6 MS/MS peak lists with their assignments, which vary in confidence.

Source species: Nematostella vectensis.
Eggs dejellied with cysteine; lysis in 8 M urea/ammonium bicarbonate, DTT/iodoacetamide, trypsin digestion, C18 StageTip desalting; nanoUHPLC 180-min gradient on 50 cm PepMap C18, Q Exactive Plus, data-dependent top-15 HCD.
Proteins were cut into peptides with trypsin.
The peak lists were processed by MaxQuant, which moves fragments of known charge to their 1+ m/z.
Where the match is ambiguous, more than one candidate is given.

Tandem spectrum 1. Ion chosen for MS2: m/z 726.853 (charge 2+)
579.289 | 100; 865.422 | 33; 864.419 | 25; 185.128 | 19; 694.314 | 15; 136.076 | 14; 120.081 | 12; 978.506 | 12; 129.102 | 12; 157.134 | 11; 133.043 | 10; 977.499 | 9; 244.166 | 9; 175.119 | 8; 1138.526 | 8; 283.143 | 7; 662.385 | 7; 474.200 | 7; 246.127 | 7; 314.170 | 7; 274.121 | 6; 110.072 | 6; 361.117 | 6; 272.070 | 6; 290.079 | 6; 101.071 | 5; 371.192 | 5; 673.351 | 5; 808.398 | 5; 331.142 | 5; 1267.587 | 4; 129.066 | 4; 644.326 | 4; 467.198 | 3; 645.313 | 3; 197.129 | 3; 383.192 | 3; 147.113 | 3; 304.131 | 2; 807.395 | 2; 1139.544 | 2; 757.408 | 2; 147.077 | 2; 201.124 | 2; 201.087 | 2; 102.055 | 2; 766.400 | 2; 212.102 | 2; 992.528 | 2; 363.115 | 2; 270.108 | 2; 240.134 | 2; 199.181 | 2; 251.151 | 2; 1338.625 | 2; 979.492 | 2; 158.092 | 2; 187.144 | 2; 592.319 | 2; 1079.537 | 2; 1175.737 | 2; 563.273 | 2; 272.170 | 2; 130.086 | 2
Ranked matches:
  IAEC(+57.02)LGLDPSGYR selected as M+2, 0.99
Elemental formula: C62H99N17O21S
Bonds covered: 8 of 12
Ion assignments: 102.055 is Imm-E | 133.043 is Imm-C(cam) | 136.076 is Imm-Y | 157.134 is a2 | 158.092 is y1-NH3 | 175.119 is y1 | 185.128 is b2 | 201.087 is internal-AE | 246.127 is internal-C(+57.02)L-CO | 272.070 is internal-EC(+57.02)-H2O | 274.121 is internal-C(+57.02)L | 290.079 is internal-EC(+57.02) | 314.170 is b3 | 331.142 is internal-C(+57.02)LG | 361.117 is internal-AEC(+57.02) | 383.192 is internal-GLDP | 474.200 is b4 | 579.289 is y5 | 694.314 is y6 | 807.395 is y7 | 808.398 is y7 M+1 | 864.419 is y8 | 865.422 is y8 M+1 | 977.499 is y9 | 978.506 is y9 M+1

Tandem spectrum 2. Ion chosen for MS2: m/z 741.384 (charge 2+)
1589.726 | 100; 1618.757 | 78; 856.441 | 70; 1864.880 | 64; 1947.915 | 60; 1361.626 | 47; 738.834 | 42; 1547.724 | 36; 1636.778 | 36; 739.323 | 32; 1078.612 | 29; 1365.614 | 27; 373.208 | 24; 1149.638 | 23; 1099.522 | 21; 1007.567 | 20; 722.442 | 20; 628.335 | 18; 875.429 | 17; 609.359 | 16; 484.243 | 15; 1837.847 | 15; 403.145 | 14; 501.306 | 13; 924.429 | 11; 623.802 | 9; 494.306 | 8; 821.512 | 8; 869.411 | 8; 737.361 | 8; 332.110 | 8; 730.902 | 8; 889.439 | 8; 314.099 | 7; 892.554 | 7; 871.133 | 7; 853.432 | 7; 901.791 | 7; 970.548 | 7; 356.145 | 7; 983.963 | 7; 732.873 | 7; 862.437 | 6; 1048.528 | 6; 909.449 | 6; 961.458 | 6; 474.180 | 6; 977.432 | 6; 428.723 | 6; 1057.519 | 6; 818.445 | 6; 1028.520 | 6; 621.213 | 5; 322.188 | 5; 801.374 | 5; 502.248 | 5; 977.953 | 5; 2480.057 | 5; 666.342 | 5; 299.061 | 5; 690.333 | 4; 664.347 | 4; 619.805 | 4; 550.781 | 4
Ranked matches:
  DSEAADAVLSYLVK selected as M+1, 0.90
Elemental formula: C65H105N15O24
Bonds covered: 7 of 13
Ion assignments: 314.099 is b3-H2O | 332.110 is b3 | 403.145 is b4 | 474.180 is b5 | 609.359 is y5 | 722.442 is y6 | 821.512 is y7 | 892.554 is y8 | 1007.567 is y9 | 1078.612 is y10 | 1149.638 is y11

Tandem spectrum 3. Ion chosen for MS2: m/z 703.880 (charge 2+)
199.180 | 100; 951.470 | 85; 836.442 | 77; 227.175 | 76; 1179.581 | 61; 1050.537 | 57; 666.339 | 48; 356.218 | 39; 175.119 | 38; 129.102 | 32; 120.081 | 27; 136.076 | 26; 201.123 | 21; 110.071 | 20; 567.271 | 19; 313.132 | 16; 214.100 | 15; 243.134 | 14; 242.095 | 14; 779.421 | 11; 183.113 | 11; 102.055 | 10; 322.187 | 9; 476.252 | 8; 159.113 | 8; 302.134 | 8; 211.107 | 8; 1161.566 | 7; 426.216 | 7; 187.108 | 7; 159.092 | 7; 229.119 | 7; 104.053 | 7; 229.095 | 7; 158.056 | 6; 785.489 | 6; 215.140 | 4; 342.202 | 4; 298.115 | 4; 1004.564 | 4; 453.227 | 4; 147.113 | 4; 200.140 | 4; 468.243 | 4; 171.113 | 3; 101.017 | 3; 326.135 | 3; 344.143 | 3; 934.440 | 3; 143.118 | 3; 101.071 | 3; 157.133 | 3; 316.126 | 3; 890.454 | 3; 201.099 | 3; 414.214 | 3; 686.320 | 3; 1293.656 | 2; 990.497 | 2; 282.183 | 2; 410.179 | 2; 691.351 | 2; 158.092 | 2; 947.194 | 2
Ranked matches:
  LLEVDGIVNMFR selected as M+1, 0.99
Elemental formula: C63H104N16O18S
Bonds covered: 10 of 11
Ion assignments: 102.055 is Imm-E | 104.053 is Imm-M | 120.081 is Imm-F | 143.118 is internal-GI-CO | 158.092 is y1-NH3 | 171.113 is internal-GI | 175.119 is y1 | 199.180 is a2 | 201.123 is internal-EV-CO | 211.107 is internal-EV-H2O | 215.140 is internal-LE-CO | 227.175 is b2 | 229.119 is internal-EV | 243.134 is internal-LE | 322.187 is y2 | 326.135 is internal-EVD-H2O | 342.202 is internal-LEV | 344.143 is internal-EVD | 356.218 is b3 | 453.227 is y3 | 567.271 is y4 | 666.339 is y5 | 779.421 is y6 | 836.442 is y7 | 934.440 is y8-NH3 | 951.470 is y8 | 1050.537 is y9 | 1161.566 is y10-H2O | 1179.581 is y10

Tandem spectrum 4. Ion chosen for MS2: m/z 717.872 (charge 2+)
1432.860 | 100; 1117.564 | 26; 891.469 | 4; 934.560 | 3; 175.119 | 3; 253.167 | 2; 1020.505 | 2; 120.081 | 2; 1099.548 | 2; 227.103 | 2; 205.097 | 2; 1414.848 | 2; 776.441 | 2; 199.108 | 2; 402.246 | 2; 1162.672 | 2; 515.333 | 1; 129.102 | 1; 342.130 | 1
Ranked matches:
  FGIPEDNFIQVR, 0.99
Elemental formula: C66H99N17O19
Bonds covered: 8 of 11
Ion assignments: 120.081 is Imm-F | 175.119 is y1 | 205.097 is b2 | 342.130 is internal-PED | 402.246 is y3 | 515.333 is y4 | 776.441 is y6 | 891.469 is y7 | 1020.505 is y8 | 1099.548 is y9-H2O | 1117.564 is y9

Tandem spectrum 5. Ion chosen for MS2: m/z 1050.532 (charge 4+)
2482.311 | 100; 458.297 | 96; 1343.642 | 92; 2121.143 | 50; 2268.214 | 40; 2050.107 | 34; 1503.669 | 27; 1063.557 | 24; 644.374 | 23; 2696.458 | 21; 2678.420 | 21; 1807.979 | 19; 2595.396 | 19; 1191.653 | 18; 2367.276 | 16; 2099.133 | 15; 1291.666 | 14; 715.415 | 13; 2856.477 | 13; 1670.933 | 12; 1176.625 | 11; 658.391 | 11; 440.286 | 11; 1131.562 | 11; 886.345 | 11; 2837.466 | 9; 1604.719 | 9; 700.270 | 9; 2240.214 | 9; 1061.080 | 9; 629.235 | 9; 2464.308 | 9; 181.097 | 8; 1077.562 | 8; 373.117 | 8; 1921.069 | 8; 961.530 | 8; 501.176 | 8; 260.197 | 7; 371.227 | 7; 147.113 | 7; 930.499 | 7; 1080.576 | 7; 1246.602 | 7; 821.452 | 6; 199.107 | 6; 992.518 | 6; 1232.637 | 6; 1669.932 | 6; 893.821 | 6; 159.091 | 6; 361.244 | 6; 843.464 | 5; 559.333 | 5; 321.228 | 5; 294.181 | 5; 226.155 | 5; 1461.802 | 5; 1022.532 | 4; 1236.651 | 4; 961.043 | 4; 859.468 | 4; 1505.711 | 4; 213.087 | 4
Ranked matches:
  KPLGYVYGNGK(+14.02)PTAPIHLEAFVDLTC(+57.02)PDC(+57.02)QQAWPTIK, 0.50
Ion assignments: 147.113 is y1 | 159.091 is Imm-W | 181.097 is internal-PT-H2O | 199.107 is internal-PT | 213.087 is internal-PD | 226.155 is b2 | 260.197 is y2 | 321.228 is b3-H2O | 361.244 is y3 | 373.117 is internal-C(+57.02)PD | 440.286 is y4-H2O | 458.297 is y4 | 501.176 is internal-PDC(+57.02)Q | 629.235 is internal-PDC(+57.02)QQ | 644.374 is y5 | 658.391 is b6 | 700.270 is internal-PDC(+57.02)QQA | 715.415 is y6 | 821.452 is b7 | 843.464 is y7 | 961.043 is b18(2+) | 992.518 is b9 | 1061.080 is b20(2+) | 1131.562 is y9 | 1191.653 is b11 | 1246.602 is y10 | 1343.642 is y11 | 1503.669 is y12 | 1604.719 is y13 | 1670.933 is b16 | 1807.979 is b17 | 1921.069 is b18 | 2050.107 is b19 | 2121.143 is b20 | 2240.214 is a21 | 2268.214 is b21 | 2367.276 is b22 | 2464.308 is b23-H2O | 2482.311 is b23 | 2595.396 is b24 | 2678.420 is b25-H2O | 2696.458 is b25 | 2856.477 is b26

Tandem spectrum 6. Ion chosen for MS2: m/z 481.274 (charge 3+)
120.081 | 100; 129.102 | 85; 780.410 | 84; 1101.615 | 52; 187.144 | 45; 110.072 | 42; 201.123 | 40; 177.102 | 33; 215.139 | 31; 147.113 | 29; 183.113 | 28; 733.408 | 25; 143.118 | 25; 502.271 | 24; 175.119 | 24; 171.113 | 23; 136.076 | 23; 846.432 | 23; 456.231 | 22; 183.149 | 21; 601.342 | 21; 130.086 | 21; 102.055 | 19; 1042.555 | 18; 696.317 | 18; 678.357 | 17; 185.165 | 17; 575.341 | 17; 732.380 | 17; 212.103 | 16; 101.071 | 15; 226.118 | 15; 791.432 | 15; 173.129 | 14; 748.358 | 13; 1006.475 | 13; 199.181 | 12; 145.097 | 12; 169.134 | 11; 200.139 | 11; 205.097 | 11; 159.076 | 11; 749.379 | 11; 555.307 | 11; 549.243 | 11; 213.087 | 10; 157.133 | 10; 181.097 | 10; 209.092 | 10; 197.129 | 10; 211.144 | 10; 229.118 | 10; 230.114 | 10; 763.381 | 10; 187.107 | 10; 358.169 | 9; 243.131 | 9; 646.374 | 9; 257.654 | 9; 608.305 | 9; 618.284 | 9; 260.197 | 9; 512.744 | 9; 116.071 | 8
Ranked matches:
  ITGKPVPEVSWTK, 0.80
Ion assignments: 102.055 is Imm-E | 116.071 is y2-NH3(2+) | 129.102 is y1-H2O | 130.086 is y1-NH3 | 147.113 is y1 | 187.144 is a2 | 197.129 is b2-H2O | 215.139 is b2 | 749.379 is y6 | 846.432 is y7 | 1042.555 is y9